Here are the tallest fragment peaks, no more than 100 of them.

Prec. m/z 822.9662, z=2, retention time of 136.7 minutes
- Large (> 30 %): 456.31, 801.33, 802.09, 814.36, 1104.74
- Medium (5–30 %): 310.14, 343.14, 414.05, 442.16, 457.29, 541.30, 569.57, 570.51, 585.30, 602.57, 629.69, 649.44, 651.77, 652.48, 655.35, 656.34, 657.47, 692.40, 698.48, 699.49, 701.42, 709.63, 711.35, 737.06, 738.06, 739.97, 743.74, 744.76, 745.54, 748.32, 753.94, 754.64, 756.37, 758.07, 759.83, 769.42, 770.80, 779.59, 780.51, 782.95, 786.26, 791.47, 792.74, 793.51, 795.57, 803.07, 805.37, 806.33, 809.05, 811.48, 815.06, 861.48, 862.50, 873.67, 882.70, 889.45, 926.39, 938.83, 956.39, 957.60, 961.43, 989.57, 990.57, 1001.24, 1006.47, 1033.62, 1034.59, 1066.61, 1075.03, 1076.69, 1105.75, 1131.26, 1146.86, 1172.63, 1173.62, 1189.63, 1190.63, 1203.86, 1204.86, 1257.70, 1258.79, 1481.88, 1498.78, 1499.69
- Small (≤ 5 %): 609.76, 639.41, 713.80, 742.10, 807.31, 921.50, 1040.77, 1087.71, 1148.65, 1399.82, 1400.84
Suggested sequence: [Carbamyl]-IADVVDKYEIPLVK, 0.85
Modified residues: carbamylation on the N-terminus
Molecular formula: C76H125N17O23
Precursor error: +2.7 ppm
Intensity explained: 28%
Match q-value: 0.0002
Source protein: Nitrite reductase [NAD(P)H] (nasD, P42435)
Position in protein: 580-593
Observed mass: 1643.918 Da
Residues the ladder does not order: I1-A2, E9-I10, P11-V13
Peak identities:
814.36	precursor-H2O²⁺
456.31	y(4)
1104.74	y(9)
861.48	y(7)
989.57	y(8)
1189.63	b(10)
343.14	b(3)
1105.75	y(9) isotope
709.63	y(12)²⁺
862.50	y(7) isotope
442.16	b(4)
1190.63	b(10) isotope
698.48	y(6)
457.29	y(4) isotope
1498.78	b(13)
541.30	b(5)
1481.88	b(13)-NH3
1172.63	b(10)-NH3
656.34	b(6)
1499.69	b(13) isotope
1173.62	b(10)-NH3 isotope

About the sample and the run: Source species: Bacillus subtilis subsp. subtilis str. 168. Recorded for this sample: strain: 168 trp+; material: cells; extract: Lys-C digest; method: LTQ Orbitrap Elite, CID. Ion dissociation was performed by CID. Fragment tolerance: 0.5 m/z.